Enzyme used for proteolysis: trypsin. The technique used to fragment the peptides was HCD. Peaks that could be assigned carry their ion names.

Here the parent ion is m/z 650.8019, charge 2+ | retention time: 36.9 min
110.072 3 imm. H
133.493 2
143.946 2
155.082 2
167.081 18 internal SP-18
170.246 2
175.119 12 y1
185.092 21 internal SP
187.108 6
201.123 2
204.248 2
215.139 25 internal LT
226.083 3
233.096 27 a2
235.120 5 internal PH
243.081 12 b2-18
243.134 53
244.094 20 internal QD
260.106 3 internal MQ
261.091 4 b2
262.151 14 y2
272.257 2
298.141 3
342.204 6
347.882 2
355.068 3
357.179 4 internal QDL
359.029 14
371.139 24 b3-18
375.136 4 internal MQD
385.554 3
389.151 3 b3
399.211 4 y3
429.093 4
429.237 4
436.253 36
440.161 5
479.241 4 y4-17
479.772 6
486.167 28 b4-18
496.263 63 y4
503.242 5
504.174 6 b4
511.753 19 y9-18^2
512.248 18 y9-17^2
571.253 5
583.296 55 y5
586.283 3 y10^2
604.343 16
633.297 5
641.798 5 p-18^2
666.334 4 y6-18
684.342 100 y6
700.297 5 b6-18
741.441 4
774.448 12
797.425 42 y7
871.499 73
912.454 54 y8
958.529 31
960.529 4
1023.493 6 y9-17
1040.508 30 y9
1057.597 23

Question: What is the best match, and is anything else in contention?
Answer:
* EMQDLTSPHSR | 99%

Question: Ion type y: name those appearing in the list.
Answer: y1, y2, y3, y4, y5, y6, y7, y8, y9 and y10.

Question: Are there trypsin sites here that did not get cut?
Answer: The peptide contains none.

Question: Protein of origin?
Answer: Protein phosphatase EYA1 (EYA1, Q99502), residues 2 to 12.

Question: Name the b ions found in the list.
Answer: b2, b3 and b4.